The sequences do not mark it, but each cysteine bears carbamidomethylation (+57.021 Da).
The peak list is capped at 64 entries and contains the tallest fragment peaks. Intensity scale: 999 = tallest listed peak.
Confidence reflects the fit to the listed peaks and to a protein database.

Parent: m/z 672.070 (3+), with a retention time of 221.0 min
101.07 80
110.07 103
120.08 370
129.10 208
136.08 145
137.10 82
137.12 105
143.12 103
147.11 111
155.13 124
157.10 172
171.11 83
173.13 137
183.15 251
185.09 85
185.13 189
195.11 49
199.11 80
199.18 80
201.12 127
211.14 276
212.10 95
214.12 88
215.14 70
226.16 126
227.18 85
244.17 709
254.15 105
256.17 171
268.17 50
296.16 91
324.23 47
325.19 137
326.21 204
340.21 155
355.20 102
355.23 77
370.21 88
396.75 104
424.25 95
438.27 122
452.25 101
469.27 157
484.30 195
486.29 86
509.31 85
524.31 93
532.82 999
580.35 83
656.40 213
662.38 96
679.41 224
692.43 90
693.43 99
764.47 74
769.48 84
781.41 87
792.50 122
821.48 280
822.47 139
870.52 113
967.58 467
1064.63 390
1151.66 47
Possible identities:
1) VGVVNPILASPPTLGLLEPK [near certain]
Mods: none
Monoisotopic mass: 2013.1874 Da
Share of listed intensity explained: 74%
Bond coverage: 14 of 19
From protein: Poly(U)-binding-splicing factor PUF60 (PUF60, Q9UHX1)
Protein positions: 397-416
Measured neutral mass: 2013.188 Da
Peak labels:
a2 129.10
internal LG-CO 143.12
y1 147.11
b2 157.10
internal LG 171.11
internal PI-CO 183.15
internal SP 185.09
internal LA 185.13
internal PP 195.11
internal PT 199.11
internal IL-CO 199.18
internal PI 211.14
internal NP 212.10
internal VN 214.12
internal TL 215.14
y2-H2O 226.16
internal IL 227.18
y2 244.17
b3 256.17
internal PPT 296.16
internal PIL 324.23
internal NPI 325.19
y3-H2O 355.20
b4 355.23
internal GVVN 370.21
internal VNPI 424.25
internal NPIL 438.27
b5-NH3 452.25
b5 469.27
y9(2+) 484.30
y4 486.29
y10-NH3(2+) 524.31
y10(2+) 532.82
y6 656.40
b7-NH3 662.38
b7 679.41
y15-H2O(2+) 764.47
y7 769.48
b8 792.50
y16-H2O(2+) 821.48
y9 967.58
y10 1064.63
y11 1151.66

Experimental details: Source species: Homo sapiens. Method used for fragmentation: HCD.